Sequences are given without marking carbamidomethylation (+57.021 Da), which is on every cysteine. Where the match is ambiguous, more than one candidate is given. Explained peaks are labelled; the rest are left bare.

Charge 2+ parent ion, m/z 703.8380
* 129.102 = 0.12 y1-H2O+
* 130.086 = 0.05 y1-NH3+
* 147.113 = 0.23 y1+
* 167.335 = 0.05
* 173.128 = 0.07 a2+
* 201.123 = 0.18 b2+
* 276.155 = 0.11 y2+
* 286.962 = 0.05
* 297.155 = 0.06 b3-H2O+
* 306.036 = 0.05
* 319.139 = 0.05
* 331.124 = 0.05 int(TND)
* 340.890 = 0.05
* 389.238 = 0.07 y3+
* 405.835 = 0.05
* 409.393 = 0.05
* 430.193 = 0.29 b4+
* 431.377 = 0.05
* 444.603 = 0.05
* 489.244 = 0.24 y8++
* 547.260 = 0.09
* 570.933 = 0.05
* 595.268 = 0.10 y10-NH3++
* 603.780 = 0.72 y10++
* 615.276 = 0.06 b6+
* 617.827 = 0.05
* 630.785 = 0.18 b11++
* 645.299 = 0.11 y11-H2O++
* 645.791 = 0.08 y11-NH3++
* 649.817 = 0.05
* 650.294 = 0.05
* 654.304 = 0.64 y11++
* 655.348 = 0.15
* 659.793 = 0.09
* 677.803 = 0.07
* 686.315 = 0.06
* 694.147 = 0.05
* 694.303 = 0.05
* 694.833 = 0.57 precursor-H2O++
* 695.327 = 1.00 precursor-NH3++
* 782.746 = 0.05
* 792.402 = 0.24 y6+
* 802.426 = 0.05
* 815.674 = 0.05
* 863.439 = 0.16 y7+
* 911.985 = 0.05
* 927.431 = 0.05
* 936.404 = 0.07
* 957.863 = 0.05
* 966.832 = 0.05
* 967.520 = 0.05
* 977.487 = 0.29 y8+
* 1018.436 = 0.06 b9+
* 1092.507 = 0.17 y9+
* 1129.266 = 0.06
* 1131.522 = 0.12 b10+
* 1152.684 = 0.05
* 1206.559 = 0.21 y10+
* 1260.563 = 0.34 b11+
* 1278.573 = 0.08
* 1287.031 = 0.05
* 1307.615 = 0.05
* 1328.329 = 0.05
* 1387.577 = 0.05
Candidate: VTNDNASCRLEK
Reliability: 0.99
Monoisotopic mass: 1405.6620 Da
Error: -0.4 ppm
Intensity explained: 76%
Bonds covered: 9 of 11
Measured neutral mass: 1405.661 Da

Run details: Experimental condition: run type: standard. Precursors were fragmented using HCD. Source: synthetic peptides.